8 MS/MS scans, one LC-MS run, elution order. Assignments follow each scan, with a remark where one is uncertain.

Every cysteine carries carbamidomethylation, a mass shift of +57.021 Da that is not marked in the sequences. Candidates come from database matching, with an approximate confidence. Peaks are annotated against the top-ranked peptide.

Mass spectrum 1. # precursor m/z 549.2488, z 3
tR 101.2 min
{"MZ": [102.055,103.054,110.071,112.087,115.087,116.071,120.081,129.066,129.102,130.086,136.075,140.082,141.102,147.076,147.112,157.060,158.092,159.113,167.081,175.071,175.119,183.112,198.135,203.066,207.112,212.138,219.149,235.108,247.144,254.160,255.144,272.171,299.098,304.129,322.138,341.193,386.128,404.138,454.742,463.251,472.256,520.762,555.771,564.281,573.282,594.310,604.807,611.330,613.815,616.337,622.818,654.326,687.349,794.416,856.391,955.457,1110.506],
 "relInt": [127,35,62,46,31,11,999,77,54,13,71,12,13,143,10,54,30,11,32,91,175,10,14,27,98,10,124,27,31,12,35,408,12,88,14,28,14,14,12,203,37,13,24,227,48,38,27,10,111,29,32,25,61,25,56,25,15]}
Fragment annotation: 175.119 (y1 +R) | 272.171 (y2 +P) | 175.071 (b2 +SS) | 322.138 (b3 +F) | 158.092 (y1-NH3) | 254.160 (y2-H2O) | 255.144 (y2-NH3) | 341.193 (y3-H3PO4) | 611.330 (y5-H3PO4) | 463.251 (y8-H3PO4²⁺) | 520.762 (y9-H3PO4²⁺) | 564.281 (y10-H3PO4²⁺) | 613.815 (y11-H3PO4²⁺) | 687.349 (y12-H3PO4²⁺) | 157.060 (b2-H2O) | 304.129 (b3-H2O) | 147.076 (a2) | 203.066 (internal SD) | 207.112 (internal SF-CO) | 219.149 (internal FV-CO) | 235.108 (internal SF) | 247.144 (internal FV) | 404.138 (internal SDNS) | 112.087 (immonium R-NH3) | 120.081 (immonium F)
Candidate peptides: {"SSFVSDNSLNRS[Phospho]PR": "98%"}
Calculated mass: 1644.7257 Da
Protein's organism: Homo sapiens
Precursor neutral mass: 1644.725 Da

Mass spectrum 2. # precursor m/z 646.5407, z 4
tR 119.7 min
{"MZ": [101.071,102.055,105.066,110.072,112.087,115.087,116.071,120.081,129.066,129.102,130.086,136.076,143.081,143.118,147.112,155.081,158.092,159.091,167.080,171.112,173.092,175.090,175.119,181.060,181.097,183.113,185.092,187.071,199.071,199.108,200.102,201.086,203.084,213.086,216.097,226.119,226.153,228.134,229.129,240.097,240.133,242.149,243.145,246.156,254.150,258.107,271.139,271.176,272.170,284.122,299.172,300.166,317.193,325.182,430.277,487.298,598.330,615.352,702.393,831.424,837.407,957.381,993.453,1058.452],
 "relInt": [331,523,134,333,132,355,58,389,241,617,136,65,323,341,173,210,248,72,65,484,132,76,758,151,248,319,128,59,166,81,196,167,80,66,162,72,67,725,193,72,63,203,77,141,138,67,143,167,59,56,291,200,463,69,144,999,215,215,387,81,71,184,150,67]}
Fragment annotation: 175.119 (y1 +R) | 246.156 (y2 +A) | 317.193 (y3 +A) | 430.277 (y4 +L) | 487.298 (y5 +G) | 615.352 (y6 +Q) | 702.393 (y7 +S) | 831.424 (y8 +E) | 837.407 (y15²⁺) | 129.066 (b2 +GA) | 228.134 (b3 +V) | 299.172 (b4 +A) | 158.092 (y1-NH3) | 229.129 (y2-NH3) | 300.166 (y3-NH3) | 598.330 (y6-NH3) | 993.453 (y19-H3PO4²⁺) | 101.071 (a2) | 271.176 (a4) | 115.087 (internal AA-CO) | 143.081 (internal AA) | 143.118 (internal AV-CO) | 171.112 (internal AV) | 173.092 (internal AE-CO) | 181.097 (internal PT-H2O) | 187.071 (internal EG) | 199.108 (internal PT) | 201.086 (internal AE) | 216.097 (internal SQ) | 240.097 (internal AEG-H2O) | 242.149 (internal AVA) | 258.107 (internal AEG) | 102.055 (immonium E) | 112.087 (immonium R-NH3)
Candidate peptides: {"GAVAAEGAS[Phospho]DTEREEPTESQGLAAR at M+1": "90%"}
Calculated mass: 2581.1293 Da
Precursor neutral mass: 2582.134 Da (M+1 peak)

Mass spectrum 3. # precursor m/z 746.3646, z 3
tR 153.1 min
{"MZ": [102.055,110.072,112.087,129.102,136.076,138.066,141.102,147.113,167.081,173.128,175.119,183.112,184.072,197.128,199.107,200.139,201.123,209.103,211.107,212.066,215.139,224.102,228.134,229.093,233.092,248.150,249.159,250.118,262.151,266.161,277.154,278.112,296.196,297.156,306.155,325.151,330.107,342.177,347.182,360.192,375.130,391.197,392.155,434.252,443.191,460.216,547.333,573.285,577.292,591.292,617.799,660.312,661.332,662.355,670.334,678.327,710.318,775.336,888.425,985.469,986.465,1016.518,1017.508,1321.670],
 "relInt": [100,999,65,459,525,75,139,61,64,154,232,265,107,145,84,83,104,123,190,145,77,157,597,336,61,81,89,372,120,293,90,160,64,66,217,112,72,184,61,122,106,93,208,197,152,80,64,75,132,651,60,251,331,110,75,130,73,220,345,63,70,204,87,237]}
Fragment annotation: 175.119 (y1 +R) | 262.151 (y2 +S) | 591.292 (y5 +PTM) | 228.134 (b2 +IN) | 342.177 (b3 +N) | 573.285 (y5-H2O) | 660.312 (y6-H3PO4) | 775.336 (y7-H3PO4) | 888.425 (y8-H3PO4) | 1016.518 (y9-H3PO4) | 577.292 (y10-H3PO4²⁺) | 1321.670 (y12-H3PO4) | 661.332 (y12-H3PO4²⁺) | 211.107 (b2-NH3) | 325.151 (b3-NH3) | 200.139 (a2) | 173.128 (internal TV-CO) | 183.112 (internal TV-H2O) | 197.128 (internal VP) | 199.107 (internal PT) | 201.123 (internal TV) | 209.103 (internal AH) | 215.139 (internal LT) | 229.093 (internal NN) | 249.159 (internal YL-CO) | 250.118 (internal NY-CO) | 266.161 (internal HK) | 277.154 (internal YL) | 278.112 (internal NY) | 306.155 (internal PAH) | 391.197 (internal NYL) | 392.155 (internal NNY) | 434.252 (internal PAHK) | 547.333 (internal PAHKL) | 110.072 (immonium H) | 112.087 (immonium R-NH3) | 136.076 (immonium Y)
Candidate peptides: {"INNYLTVPAHKLDS[Phospho]PTMSR": "99%"}
Calculated mass: 2236.0712 Da
Protein's organism: Homo sapiens
Precursor neutral mass: 2236.072 Da

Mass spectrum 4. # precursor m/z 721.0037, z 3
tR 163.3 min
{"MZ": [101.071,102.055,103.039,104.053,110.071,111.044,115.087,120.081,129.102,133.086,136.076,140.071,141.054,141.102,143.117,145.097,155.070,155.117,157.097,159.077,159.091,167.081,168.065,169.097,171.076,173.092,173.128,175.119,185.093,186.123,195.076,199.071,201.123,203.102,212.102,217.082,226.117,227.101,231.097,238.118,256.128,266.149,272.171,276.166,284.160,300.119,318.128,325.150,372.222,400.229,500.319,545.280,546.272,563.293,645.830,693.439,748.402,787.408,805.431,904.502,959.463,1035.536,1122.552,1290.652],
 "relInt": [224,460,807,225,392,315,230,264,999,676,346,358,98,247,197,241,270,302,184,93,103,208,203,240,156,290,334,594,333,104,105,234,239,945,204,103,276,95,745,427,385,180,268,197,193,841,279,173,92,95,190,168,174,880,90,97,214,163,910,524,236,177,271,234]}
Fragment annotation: 175.119 (y1 +R) | 563.293 (y5) | 748.402 (y7 +GK) | 805.431 (y8 +G) | 904.502 (y9 +V) | 1035.536 (y10 +M) | 1122.552 (y11 +S) | 1290.652 (y13 +PA) | 645.830 (y13²⁺) | 231.097 (b2 +TE) | 318.128 (b3 +S) | 545.280 (y5-H2O) | 546.272 (y5-NH3) | 787.408 (y8-H2O) | 300.119 (b3-H2O) | 203.102 (a2) | 238.118 (internal PAS-H2O) | 256.128 (internal PAS) | 102.055 (immonium E) | 104.053 (immonium M) | 120.081 (immonium F)
Candidate peptides: {"TESITATS[Phospho]PASMVGGKPGSFR": "65%", "TESIT[Phospho]ATSPASMVGGKPGSFR": "15%", "TESITAT[Phospho]SPASMVGGKPGSFR": "10%"}
Localization is not certain.
Protein's organism: Homo sapiens
Precursor neutral mass: 2159.989 Da

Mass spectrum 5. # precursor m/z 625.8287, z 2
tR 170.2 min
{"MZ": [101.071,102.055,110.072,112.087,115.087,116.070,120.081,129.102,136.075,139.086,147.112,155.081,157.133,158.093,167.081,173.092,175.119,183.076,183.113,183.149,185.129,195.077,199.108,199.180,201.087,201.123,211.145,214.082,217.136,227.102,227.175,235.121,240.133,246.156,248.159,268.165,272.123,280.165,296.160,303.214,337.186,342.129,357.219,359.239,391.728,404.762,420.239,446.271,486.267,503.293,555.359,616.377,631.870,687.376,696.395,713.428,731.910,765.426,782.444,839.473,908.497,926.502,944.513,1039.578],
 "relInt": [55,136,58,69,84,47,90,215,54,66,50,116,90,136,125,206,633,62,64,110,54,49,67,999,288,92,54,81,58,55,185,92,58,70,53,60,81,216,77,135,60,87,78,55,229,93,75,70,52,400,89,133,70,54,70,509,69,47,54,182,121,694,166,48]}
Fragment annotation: 175.119 (y1 +R) | 246.156 (y2 +A) | 359.239 (y3 +L) | 446.271 (y4 +S) | 503.293 (y5 +G) | 616.377 (y6 +L) | 713.428 (y7 +P) | 357.219 (y7²⁺) | 227.175 (b2 +II) | 158.093 (y1-NH3) | 486.267 (y5-NH3) | 782.444 (y8-H3PO4) | 391.728 (y8-H3PO4²⁺) | 839.473 (y9-H3PO4) | 420.239 (y9-H3PO4²⁺) | 926.502 (y10-H3PO4) | 1039.578 (y11-H3PO4) | 199.180 (a2) | 157.133 (internal LA-CO) | 183.113 (internal IS-H2O) | 183.149 (internal PL-CO) | 185.129 (internal LA) | 201.123 (internal IS) | 211.145 (internal PL) | 268.165 (internal PLG) | 112.087 (immonium R-NH3)
Candidate peptides: {"IISGS[Phospho]PLGSLAR": "99%"}
Calculated mass: 1249.6432 Da
Protein's organism: Homo sapiens
Precursor neutral mass: 1249.643 Da

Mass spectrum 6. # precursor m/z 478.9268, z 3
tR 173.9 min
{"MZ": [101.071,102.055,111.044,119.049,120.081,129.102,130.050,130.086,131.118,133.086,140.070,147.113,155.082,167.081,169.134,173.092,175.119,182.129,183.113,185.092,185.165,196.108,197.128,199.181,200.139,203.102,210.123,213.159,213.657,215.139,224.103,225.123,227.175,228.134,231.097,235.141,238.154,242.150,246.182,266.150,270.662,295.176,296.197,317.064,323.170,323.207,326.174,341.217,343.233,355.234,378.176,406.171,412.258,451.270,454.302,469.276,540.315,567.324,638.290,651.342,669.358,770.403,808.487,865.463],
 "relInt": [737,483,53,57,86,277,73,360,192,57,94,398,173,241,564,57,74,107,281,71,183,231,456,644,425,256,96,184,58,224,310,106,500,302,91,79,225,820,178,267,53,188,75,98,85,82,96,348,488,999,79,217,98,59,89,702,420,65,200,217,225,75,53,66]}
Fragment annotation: 147.113 (y1 +K) | 246.182 (y2 +V) | 343.233 (y3 +P) | 638.290 (y6 +AGS[Phospho]) | 227.175 (b2 +IL) | 355.234 (b3 +Q) | 454.302 (b4 +V) | 129.102 (y1-H2O) | 130.086 (y1-NH3) | 412.258 (y4-H3PO4) | 469.276 (y5-H3PO4) | 235.141 (y5-H3PO4²⁺) | 540.315 (y6-H3PO4) | 270.662 (y6-H3PO4²⁺) | 669.358 (y7-H3PO4) | 770.403 (y8-H3PO4) | 199.181 (a2) | 341.217 (internal LQV) | 101.071 (immonium Q) | 102.055 (immonium E)
Candidate peptides: {"ILQVLTEAGS[Phospho]PVK": "99%"}
Calculated mass: 1433.7531 Da
Protein's organism: Homo sapiens
Precursor neutral mass: 1433.759 Da

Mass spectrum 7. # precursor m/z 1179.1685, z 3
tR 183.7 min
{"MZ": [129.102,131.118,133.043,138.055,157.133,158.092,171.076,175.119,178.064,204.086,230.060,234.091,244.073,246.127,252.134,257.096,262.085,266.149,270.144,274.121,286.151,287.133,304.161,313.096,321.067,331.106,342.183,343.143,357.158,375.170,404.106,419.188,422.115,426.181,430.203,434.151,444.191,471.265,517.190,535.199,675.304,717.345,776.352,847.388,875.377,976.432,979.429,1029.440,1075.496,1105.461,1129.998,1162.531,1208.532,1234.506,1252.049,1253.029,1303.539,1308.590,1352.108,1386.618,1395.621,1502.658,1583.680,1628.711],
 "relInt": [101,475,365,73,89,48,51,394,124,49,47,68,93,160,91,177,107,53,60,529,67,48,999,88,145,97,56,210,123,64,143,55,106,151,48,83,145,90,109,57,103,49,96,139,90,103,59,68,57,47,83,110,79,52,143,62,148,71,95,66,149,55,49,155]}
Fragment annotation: 175.119 (y1 +R) | 304.161 (y2 +E) | 419.188 (y3 +D) | 675.304 (y6 +GAQ) | 776.352 (y7 +T) | 847.388 (y8 +A) | 976.432 (y9 +E) | 1234.506 (y11 +EE) | 274.121 (b2 +LC) | 434.151 (b3 +C) | 535.199 (b4 +T) | 158.092 (y1-NH3) | 286.151 (y2-H2O) | 287.133 (y2-NH3) | 1303.539 (y12-H3PO4) | 1628.711 (y15-H3PO4) | 1208.532 (y23-H3PO4²⁺) | 1252.049 (y24-H3PO4²⁺) | 1308.590 (y25-H3PO4²⁺) | 1352.108 (y26-H3PO4²⁺) | 1395.621 (y27-H3PO4²⁺) | 517.190 (b4-H2O) | 1162.531 (b11-H2O) | 246.127 (a2) | 234.091 (internal CT-CO) | 244.073 (internal CT-H2O) | 262.085 (internal CT) | 321.067 (internal CC) | 357.158 (internal CTL-H2O) | 375.170 (internal CTL) | 404.106 (internal CCT-H2O) | 422.115 (internal CCT) | 430.203 (internal TGRD) | 133.043 (immonium C(cam))
Candidate peptides: {"LCCTLSSLSSAAETGRDPLDS[Phospho]EEEATGAQDER": "98%"}
Calculated mass: 3534.4764 Da
Precursor neutral mass: 3534.484 Da

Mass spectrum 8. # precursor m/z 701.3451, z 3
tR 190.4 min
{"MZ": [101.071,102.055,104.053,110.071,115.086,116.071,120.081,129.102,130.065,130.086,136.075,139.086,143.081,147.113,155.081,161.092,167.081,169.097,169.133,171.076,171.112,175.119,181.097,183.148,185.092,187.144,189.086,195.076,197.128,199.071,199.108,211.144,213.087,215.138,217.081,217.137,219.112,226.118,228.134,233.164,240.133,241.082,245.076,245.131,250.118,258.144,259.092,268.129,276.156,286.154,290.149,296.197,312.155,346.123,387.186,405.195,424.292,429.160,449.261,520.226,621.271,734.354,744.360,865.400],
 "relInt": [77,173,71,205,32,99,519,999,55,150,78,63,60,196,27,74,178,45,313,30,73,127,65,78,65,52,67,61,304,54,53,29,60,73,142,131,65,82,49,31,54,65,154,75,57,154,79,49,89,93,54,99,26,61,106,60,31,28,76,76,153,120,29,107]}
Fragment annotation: 147.113 (y1 +K) | 276.156 (y2 +E) | 405.195 (y3 +E) | 520.226 (y4 +D) | 621.271 (y5 +T) | 734.354 (y6 +L) | 865.400 (y7 +M) | 189.086 (b2 +ST) | 129.102 (y1-H2O) | 130.086 (y1-NH3) | 258.144 (y2-H2O) | 387.186 (y3-H2O) | 171.076 (b2-H2O) | 199.108 (b4-NH3²⁺) | 161.092 (a2) | 296.197 (internal PVV) | 346.123 (internal TDE) | 424.292 (internal KPVV) | 102.055 (immonium E) | 104.053 (immonium M) | 120.081 (immonium F)
Candidate peptides: {"STKPVVFS[Phospho]PTLMLTDEEK": "80%", "STKPVVFSPT[Phospho]LMLTDEEK": "5%"}
Localization is not certain.
Protein's organism: Homo sapiens
Precursor neutral mass: 2101.013 Da

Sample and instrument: This sample is of Homo sapiens origin. Cells lysed in guanidine HCl, trypsin digested, desalted on C18, phosphopeptides enriched by Fe3+-IMAC; nanoLC 3.5 h gradient on C18, Q Exactive Plus, data-dependent HCD, label-free. The sample: health: multiple myeloma; strain: MM.1S; extract: phosphopeptide enrichment (Fe3+-IMAC). The digestion used trypsin. Spectra were recorded on Q Exactive Plus using HCD fragmentation.